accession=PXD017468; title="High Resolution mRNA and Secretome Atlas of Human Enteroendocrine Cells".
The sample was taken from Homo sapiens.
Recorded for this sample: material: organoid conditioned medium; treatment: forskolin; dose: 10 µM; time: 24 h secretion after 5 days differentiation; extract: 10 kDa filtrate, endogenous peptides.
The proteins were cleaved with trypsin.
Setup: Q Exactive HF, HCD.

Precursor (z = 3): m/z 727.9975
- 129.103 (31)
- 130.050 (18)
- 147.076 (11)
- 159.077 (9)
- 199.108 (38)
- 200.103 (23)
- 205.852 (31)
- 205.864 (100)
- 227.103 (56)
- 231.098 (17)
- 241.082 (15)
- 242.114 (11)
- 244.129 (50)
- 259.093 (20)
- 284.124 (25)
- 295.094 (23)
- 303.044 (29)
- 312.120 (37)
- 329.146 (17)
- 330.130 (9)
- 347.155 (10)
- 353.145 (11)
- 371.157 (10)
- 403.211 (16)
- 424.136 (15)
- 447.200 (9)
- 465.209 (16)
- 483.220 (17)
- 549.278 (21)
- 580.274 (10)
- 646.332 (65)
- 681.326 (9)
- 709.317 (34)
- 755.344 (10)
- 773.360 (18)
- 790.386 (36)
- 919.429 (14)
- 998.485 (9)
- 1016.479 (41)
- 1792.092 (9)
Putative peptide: EEAQPGSGPSPEPEGSPPAHPQ
Confidence: strong, 90%
Competing matches: none
Mods: none
Molecular formula: C92H136N26O36
Calculated monoisotopic mass: 2180.9611 Da
Mass error: +4.4 ppm
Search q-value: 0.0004
Assigned peaks: 147.076 [y1]; 244.129 [y2]; 549.278 [y5]; 646.332 [y6]; 790.386 [y8]; 919.429 [y9]; 1016.479 [y10]; 259.093 [b2]; 330.130 [b3]; 130.050 [y1-NH3]; 227.103 [y2-NH3]; 773.360 [y8-NH3]; 241.082 [b2-H2O]; 312.120 [b3-H2O]; 231.098 [a2]; 200.103 [internal AQ]; 242.114 [internal PGS]; 284.124 [internal PEG]; 329.146 [internal EAQ]; 371.157 [internal PEGS]; 403.211 [internal PPAH]; 483.220 [internal PGSGPS]